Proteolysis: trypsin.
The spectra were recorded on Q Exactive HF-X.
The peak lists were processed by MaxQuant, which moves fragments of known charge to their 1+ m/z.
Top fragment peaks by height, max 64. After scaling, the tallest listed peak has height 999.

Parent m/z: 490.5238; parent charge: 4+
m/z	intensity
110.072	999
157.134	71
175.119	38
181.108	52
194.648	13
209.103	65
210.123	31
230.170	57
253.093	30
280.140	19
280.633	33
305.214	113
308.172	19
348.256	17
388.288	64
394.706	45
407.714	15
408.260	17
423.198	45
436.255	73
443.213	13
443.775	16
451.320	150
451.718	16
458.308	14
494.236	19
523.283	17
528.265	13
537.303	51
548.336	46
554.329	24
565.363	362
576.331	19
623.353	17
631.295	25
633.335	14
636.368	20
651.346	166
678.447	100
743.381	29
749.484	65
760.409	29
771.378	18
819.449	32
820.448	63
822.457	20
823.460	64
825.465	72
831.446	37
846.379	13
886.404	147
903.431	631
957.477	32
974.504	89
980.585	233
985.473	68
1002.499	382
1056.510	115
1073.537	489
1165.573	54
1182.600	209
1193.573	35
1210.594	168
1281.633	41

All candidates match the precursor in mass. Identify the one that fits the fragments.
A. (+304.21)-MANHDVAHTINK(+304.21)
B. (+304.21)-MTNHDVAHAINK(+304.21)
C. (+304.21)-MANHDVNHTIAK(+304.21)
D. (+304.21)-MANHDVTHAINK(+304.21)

Option B. b and y ions matched to peaks: 5 for A, 14 for B, 2 for C and 9 for D.

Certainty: 99%
What each peak is: 451.320 y1, 565.363 y2, 678.447 y3, 749.484 y4, 443.775 y5^2, 436.255 b1, 537.303 b2, 651.346 b3, 394.706 b4^2, 903.431 b5, 1002.499 b6, 1073.537 b7, 1210.594 b8, 1281.633 b9, 548.336 y2-NH3, 633.335 b3-H2O, 771.378 b4-NH3, 886.404 b5-NH3, 443.213 b5-H2O^2, 985.473 b6-NH3, 1056.510 b7-NH3, 528.265 b7-H2O^2, 1193.573 b8-NH3, 408.260 a1, 623.353 a3, 974.504 a6, 1182.600 a8, 181.108 int. AH-CO, 209.103 int. AH, 253.093 int. HD, 280.140 int. AHA, 308.172 int. VAH, 423.198 int. HDVA, 110.072 H immonium, 305.214 cleaved tag